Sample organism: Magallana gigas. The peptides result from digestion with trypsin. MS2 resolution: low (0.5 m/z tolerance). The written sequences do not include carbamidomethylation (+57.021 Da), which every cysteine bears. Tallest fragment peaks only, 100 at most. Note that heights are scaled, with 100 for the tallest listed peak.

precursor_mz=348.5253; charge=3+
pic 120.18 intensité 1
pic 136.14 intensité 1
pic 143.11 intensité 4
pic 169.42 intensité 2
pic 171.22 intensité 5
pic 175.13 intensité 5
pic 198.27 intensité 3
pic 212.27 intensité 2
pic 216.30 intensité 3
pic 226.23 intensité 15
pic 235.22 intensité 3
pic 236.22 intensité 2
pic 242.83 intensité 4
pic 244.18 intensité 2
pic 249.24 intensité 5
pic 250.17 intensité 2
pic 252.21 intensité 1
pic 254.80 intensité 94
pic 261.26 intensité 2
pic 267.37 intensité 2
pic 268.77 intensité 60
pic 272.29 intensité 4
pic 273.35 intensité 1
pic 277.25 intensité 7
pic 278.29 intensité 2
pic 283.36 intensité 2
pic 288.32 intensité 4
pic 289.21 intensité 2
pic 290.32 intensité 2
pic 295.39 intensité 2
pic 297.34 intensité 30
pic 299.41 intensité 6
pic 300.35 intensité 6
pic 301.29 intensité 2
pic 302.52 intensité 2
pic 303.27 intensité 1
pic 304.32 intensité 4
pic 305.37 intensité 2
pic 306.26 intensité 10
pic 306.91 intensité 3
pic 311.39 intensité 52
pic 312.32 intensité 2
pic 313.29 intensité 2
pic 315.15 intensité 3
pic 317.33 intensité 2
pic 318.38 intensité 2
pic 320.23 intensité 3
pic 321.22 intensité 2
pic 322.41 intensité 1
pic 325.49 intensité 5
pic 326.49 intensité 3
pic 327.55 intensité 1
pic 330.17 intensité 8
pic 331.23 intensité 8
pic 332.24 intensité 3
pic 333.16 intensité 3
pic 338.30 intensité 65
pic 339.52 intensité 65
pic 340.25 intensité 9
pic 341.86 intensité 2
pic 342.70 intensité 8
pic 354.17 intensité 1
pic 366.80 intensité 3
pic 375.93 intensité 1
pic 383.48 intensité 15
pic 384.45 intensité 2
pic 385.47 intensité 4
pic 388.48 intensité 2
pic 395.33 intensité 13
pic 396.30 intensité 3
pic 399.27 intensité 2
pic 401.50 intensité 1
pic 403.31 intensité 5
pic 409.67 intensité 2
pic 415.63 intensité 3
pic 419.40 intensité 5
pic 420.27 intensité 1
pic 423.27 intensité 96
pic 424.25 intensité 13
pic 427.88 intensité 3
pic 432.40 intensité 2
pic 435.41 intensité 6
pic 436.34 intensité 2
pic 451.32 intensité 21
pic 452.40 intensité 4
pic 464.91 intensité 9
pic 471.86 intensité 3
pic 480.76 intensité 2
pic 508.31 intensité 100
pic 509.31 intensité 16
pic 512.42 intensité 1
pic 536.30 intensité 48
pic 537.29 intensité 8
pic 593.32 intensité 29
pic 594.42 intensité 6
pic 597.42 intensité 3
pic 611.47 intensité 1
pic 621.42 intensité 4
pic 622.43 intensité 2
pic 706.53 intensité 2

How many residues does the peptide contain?
Length: 9 residues.

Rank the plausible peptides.
- HEGVLGLYR: 0.99

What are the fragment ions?
175.13 = y1, 338.30 = y2, 451.32 = y3, 226.23 = y3++, 508.31 = y4, 254.80 = y4++, 621.42 = y5, 311.39 = y5++, 423.27 = b4, 536.30 = b5, 268.77 = b5++, 593.32 = b6, 297.34 = b6++, 320.23 = y2-H2O, 424.25 = b4 13C, 452.40 = y3 13C, 509.31 = y4 13C, 537.29 = b5 13C, 594.42 = b6 13C, 622.43 = y5 13C

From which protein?
Calcium-binding mitochondrial carrier protein Aralar1 (CGI_10018434, K1QSK4), residues 831 to 839; it is shared, with other genes numbering 2.

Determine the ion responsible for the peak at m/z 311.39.
The annotation at m/z 311.39 is y5++, which stands for the last 5 residues (LGLYR), charge 2+.